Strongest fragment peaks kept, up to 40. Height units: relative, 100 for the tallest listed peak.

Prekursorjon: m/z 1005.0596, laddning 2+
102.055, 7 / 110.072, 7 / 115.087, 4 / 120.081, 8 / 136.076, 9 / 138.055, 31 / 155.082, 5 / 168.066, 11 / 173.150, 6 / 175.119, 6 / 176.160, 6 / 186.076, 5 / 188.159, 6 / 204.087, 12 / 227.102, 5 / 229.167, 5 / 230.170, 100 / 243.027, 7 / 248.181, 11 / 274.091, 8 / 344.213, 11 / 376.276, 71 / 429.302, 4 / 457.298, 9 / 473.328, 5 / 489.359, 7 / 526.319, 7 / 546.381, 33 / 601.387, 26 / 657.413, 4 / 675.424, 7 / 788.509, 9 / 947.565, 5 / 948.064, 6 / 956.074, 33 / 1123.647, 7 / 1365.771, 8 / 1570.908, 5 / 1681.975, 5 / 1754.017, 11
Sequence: [+229.1629]-NIS[+79.9663]RLQAEIEGLK[+229.1629] (confidence 0.99)
Modifications: a TMT 6/10/11-plex tag on the N-terminus, phosphorylation on S3 and a TMT 6/10/11-plex tag on K13
Elemental formula: C79[13C]8H152N21[15N]2O28P
Calculated monoisotopic mass: 2008.1124 Da
Explained intensity: 60%
Bond coverage: 7 of 12
Protein: Keratin, type II cytoskeletal 8 (KRT8, P05787)
Neutral mass: 2008.105 Da
Order not shown by the fragments: S3-E8
Ion assignments:
102.055, 7 "imm(E)" / 110.072, 7 "unknown" / 115.087, 4 "unknown" / 120.081, 8 "unknown" / 136.076, 9 "unknown" / 138.055, 31 "unknown" / 155.082, 5 "unknown" / 168.066, 11 "unknown" / 173.150, 6 "unknown" / 175.119, 6 "unknown" / 176.160, 6 "unknown" / 186.076, 5 "unknown" / 188.159, 6 "unknown" / 204.087, 12 "unknown" / 227.102, 5 "unknown" / 229.167, 5 "unknown" / 230.170, 100 "tag ion" / 243.027, 7 "unknown" / 248.181, 11 "unknown" / 274.091, 8 "unknown" / 344.213, 11 "b1" / 376.276, 71 "y1" / 429.302, 4 "a2" / 457.298, 9 "b2" / 473.328, 5 "unknown" / 489.359, 7 "y2" / 526.319, 7 "b3-98" / 546.381, 33 "y3" / 601.387, 26 "unknown" / 657.413, 4 "y4-18" / 675.424, 7 "y4" / 788.509, 9 "y5" / 947.565, 5 "unknown" / 948.064, 6 "unknown" / 956.074, 33 "parent-98^2+" / 1123.647, 7 "b8-98" / 1365.771, 8 "b10-98" / 1570.908, 5 "unknown" / 1681.975, 5 "unknown" / 1754.017, 11 "unknown"

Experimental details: organism=Homo sapiens. Experimental condition: strain: MCF-7; material: cells; mixed conditions: estrogen; estrogen plus rapamycin. Spectrometer: Q Exactive.